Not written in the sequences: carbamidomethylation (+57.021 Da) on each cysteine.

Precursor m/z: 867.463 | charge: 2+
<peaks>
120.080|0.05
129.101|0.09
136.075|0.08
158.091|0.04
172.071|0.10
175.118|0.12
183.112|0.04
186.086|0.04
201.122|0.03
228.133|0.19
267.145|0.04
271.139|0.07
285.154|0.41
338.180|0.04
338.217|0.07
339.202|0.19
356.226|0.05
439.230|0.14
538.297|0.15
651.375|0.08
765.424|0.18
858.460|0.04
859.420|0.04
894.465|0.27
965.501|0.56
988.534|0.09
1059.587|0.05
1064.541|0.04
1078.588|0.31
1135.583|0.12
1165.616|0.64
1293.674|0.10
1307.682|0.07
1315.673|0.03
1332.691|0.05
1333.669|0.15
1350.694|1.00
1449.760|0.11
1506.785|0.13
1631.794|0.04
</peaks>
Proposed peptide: INGVGQSLAENIVTYR
Confidence: 99%
Modified residues: none
Formula: C75H124N22O25
Calculated monoisotopic mass: 1732.9108 Da
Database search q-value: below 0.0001
Source protein: Endonuclease/exonuclease/phosphatase family domain-containing protein 1 (MEDL_10764, A0A8S3QGN7)
Residues whose order the peaks leave open: I1-N2
Assignments:
imm. Y	136.075
y(1)-NH3	158.091
int. NG	172.071
y(1)	175.118
int. SL-H2O	183.112
int. GQ	186.086
int. SL	201.122
b(2)	228.133
b(3)-H2O	267.145
int. NGV	271.139
b(3)	285.154
y(2)	338.180
y(3)	439.230
y(4)	538.297
y(5)	651.375
y(6)	765.424
precursor-H2O(2+)	858.460
y(7)	894.465
y(8)	965.501
y(9)	1078.588
y(10)	1165.616
y(11)	1293.674
y(12)-H2O	1332.691
y(12)-NH3	1333.669
y(12)	1350.694
y(13)	1449.760
y(14)	1506.785

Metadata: Organism of origin: Mytilus edulis. Protease for the digest: trypsin. Analysis was carried out on Q Exactive.